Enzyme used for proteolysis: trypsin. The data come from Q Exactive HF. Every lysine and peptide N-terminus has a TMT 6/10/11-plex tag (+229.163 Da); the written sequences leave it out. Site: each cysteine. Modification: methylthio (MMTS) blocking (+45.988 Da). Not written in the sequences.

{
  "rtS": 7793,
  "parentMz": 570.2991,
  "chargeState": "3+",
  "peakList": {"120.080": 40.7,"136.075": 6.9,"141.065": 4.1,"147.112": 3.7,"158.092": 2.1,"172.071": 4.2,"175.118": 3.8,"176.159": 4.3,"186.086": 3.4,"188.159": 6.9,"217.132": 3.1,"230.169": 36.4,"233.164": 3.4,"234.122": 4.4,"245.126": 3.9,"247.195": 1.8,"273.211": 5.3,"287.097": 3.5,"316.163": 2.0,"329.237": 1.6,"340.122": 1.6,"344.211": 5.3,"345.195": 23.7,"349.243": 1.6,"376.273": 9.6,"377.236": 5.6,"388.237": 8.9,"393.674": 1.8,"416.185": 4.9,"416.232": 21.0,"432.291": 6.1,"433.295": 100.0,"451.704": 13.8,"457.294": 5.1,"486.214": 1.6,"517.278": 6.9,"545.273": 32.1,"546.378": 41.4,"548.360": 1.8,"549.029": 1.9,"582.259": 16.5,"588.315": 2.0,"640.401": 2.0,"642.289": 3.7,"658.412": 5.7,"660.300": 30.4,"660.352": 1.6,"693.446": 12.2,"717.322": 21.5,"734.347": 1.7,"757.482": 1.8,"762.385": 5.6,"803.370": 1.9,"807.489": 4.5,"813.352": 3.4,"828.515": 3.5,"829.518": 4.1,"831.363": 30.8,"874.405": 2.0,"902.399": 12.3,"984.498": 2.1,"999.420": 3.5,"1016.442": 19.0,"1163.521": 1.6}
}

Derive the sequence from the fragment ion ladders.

Neutral precursor mass: 1707.875 Da, from m/z 570.2991 at charge 3+.

y series, read from the C-terminus, starting from water plus a proton (19.018):
y1 376.273: +357.255 = K(+229.16)
y2 433.295: +57.022 = G
y3 546.378: +113.083 = L/I
y4 693.446: +147.068 = F
y5 807.489: +114.043 = N
Gap from the last y ion to MH+: 901.39 = a gap of unknown composition

b series | from N-terminus | start H+ (1.007):
b1 345.195: +344.188 = D with the terminal +229.16
b2 416.232: +71.037 = A
b3 545.273: +129.041 = E
b4 660.300: +115.027 = D
b5 717.322: +57.022 = G
b6 831.363: +114.041 = N
b7 902.399: +71.036 = A
b8 1016.442: +114.043 = N

Peptide: DAEDGNANFLGK | calculated mass: 1707.883 Da. Note that the steps do not separate L from I.

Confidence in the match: near certain
Identified fragments: F immonium at 120.080, internal-NA-CO at 158.092, internal-GN at 172.071, internal-NA at 186.086, cleaved tag at 230.169, internal-DGN at 287.097, b1 at 345.195, y1 at 376.273, a2 at 388.237, b2 at 416.232, y2 at 433.295, a3 at 517.278, b3 at 545.273, y3 at 546.378, b4-H2O at 642.289, b4 at 660.300, y4 at 693.446, b5 at 717.322, a6 at 803.370, y5 at 807.489, b6-H2O at 813.352, b6 at 831.363, a7 at 874.405, b7 at 902.399, b8-NH3 at 999.420, b8 at 1016.442